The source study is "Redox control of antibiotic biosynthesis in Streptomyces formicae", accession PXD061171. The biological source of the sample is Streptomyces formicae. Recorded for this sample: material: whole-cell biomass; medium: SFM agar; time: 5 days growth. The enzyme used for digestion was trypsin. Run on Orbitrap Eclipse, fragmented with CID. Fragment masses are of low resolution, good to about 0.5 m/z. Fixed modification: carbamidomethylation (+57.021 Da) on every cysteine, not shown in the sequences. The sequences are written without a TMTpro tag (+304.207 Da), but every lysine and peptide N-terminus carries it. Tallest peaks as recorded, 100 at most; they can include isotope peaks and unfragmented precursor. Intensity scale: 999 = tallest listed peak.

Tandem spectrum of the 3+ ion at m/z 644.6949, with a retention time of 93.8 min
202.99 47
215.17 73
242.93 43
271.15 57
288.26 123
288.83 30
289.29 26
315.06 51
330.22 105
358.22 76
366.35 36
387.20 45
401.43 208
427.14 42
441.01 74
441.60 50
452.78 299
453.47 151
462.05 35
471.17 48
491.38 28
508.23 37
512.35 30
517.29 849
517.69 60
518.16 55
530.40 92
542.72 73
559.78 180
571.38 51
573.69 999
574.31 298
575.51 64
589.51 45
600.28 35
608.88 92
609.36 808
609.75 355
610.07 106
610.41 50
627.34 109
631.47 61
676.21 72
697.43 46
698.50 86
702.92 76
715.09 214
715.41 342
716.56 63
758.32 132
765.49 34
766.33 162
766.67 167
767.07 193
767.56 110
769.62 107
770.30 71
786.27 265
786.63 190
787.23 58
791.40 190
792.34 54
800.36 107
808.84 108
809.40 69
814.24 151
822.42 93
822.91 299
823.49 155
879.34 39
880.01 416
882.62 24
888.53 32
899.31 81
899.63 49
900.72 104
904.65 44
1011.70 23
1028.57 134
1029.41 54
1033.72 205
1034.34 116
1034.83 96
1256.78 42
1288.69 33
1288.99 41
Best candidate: GQVSDLEIAANEILR
Est. probability: 0.99
Chemical formula: C77[13C]7H143N21[15N]2O28 | Monoisotopic mass: 1931.0648 Da | Intensity explained: 51% | Bond coverage: 11 of 14 | Taxon: Streptomyces formicae | Observed mass: 1931.063 Da | Residues the ladder does not order: G1-V3, L14-R15
Explained peaks:
271.15  y2-NH3
288.26  y2
358.22  y6 2+
401.43  y3
452.78  b6 2+
512.35  y4-H2O
517.29  b7 2+
530.40  y4
573.69  b8 2+
589.51  b3
609.36  b9 2+
627.34  y5-NH3
697.43  y6-H2O
715.41  y6
716.56  y6 M+1
766.67  b12 2+
786.27  y14 2+ or y7
791.40  b5
792.34  b5 M+1
822.91  b13 2+
899.31  y8
904.65  b6
1028.57  y9
1029.41  y9 M+1
1033.72  b7
1256.78  y11
1288.69  b10